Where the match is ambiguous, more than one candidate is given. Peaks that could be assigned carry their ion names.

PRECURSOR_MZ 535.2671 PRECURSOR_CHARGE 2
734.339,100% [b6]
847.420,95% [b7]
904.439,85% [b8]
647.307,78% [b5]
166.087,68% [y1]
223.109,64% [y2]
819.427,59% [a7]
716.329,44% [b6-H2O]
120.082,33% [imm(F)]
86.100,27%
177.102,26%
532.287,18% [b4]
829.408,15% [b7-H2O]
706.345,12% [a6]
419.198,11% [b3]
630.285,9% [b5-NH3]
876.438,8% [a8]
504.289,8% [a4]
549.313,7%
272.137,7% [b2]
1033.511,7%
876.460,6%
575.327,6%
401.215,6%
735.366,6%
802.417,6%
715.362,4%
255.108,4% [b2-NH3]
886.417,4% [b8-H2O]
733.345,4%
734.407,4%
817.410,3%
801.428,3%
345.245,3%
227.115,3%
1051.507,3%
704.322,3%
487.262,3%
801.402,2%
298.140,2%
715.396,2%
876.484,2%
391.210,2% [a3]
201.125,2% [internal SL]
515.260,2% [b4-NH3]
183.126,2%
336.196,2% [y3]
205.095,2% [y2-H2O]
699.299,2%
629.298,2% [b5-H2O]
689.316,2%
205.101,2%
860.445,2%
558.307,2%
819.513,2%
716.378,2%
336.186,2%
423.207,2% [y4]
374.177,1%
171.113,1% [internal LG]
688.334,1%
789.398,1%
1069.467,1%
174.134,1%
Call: RDFLDSLGF
Estimated confidence: 99%
Modifications: none
Elemental formula: C49H72N12O15
Share of listed intensity explained: 82%
Cleavages seen: 7 of 8
From protein: Thymidylate synthase (TYMS, P04818)
Location: 115-123
Species: Homo sapiens
Measured neutral mass: 1068.520 Da
Residues whose order the peaks leave open: R1-D2

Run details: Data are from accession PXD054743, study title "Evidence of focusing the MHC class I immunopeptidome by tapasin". Sample organism: Homo sapiens. Sample details: strain: LCL 721.220; material: B-lymphoblast cell line; genotype: HLA-B*44:05 W147A mutant with tapasin; extract: MHC class I immunoaffinity purified peptides, acid eluted; fraction: 3. There was no protease digestion in this experiment. Measured on TripleTOF 5600.